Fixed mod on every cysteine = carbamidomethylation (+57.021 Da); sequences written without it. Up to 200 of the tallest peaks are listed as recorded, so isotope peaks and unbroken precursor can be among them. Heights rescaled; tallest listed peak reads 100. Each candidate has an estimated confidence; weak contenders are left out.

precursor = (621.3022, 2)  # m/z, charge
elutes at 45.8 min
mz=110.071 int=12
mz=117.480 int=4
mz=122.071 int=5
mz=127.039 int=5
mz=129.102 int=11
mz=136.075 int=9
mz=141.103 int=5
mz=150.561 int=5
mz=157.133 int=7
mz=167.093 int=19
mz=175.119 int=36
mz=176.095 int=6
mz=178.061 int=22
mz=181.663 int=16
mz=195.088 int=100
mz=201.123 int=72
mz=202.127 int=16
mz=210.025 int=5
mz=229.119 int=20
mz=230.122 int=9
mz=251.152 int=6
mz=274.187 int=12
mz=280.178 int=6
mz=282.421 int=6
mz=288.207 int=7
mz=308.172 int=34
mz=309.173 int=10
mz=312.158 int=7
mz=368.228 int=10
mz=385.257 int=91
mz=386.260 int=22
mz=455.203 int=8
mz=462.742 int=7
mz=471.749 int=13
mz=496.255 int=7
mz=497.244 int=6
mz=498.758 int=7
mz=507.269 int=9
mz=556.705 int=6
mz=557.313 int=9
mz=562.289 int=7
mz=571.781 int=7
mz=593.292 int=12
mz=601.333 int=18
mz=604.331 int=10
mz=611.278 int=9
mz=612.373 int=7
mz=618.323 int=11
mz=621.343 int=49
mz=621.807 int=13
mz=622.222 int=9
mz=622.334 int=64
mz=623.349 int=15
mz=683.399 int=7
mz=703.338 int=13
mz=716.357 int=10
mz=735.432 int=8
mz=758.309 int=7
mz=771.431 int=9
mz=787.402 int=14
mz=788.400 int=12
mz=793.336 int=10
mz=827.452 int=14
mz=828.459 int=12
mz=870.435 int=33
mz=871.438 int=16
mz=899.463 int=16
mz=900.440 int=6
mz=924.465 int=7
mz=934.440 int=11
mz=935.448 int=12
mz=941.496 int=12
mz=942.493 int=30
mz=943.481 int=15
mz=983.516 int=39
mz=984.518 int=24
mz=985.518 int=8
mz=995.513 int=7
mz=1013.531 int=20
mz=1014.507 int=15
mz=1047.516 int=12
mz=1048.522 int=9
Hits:
- GHLM[+15.9949]ADTDPLR: 0.99
Molecular formula: C51H84N16O18S
Calculated mass: 1240.5870 Da
Mass error: +2.3 ppm
Share of listed intensity explained: 44%
Backbone bonds with an ion: 8 of 10
From protein: Multifunctional 2-oxoglutarate metabolism enzyme (kgd, P9WIS5)
Location: 383-393
Protein's organism: Mycobacterium tuberculosis
Neutral mass: 1240.590 Da
Residues whose order the peaks leave open: G1-H2, T7-D8
Fragment annotation: y1 at 175.119, y2 at 288.207, y3 at 385.257, y5 at 601.333, y6 at 716.357, y7 at 787.402, y8 at 934.440, y9 at 1047.516, b2 at 195.088, b3 at 308.172, b4 at 455.203, y3-NH3 at 368.228, y8-CH4SO at 870.435, y9-CH4SO at 983.516, a2 at 167.093, a3 at 280.178, imm. H at 110.071, b3 iso1 at 309.173, y3 iso1 at 386.260, y7 iso1 at 788.400, y8-CH4SO iso1 at 871.438, y8 iso1 at 935.448, y9-CH4SO iso1 at 984.518, y9-CH4SO iso2 at 985.518, y9 iso1 at 1048.522

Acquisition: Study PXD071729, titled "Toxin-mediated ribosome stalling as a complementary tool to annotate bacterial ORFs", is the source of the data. Sample origin: Mycobacterium tuberculosis H37Rv. Protease for the digest: trypsin. Measurements were performed with Orbitrap Eclipse as the instrument.